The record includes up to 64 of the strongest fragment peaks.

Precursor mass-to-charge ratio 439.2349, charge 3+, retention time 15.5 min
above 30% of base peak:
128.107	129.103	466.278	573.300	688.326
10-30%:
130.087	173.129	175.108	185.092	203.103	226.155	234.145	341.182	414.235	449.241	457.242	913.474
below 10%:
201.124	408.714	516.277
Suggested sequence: VTTTPKN[Deamidated]GPGQSK - 99%
Elemental formula: C55H94N16O21
Calculated mass: 1314.6779 Da
Bond coverage: 8 of 12
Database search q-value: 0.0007
From protein: Fibronectin (FN1, Q28377)
Position in protein: 1665-1677
Protein's organism: Equus caballus
Measured neutral mass: 1314.683 Da
What each peak is:
* 129.103 = y1-18
* 688.326 = y7
* 573.300 = y6
* 226.155 = internal PK
* 173.129 = a2
* 185.092 = internal TT-18
* 130.087 = y1-17
* 457.242 = y9^2
* 913.474 = y9
* 234.145 = y2
* 449.241 = b9^2
* 203.103 = internal TT
* 341.182 = internal PKN[Deamidated]
* 175.108 = internal TT-28
* 516.277 = y5
* 201.124 = b2
* 408.714 = y8^2

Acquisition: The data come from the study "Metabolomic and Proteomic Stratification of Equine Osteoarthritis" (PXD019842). Derived from Equus caballus. Conditions of this sample: material: synovial fluid; extract: native (no depletion). The peptides result from digestion with trypsin. Spectrometer: Q Exactive.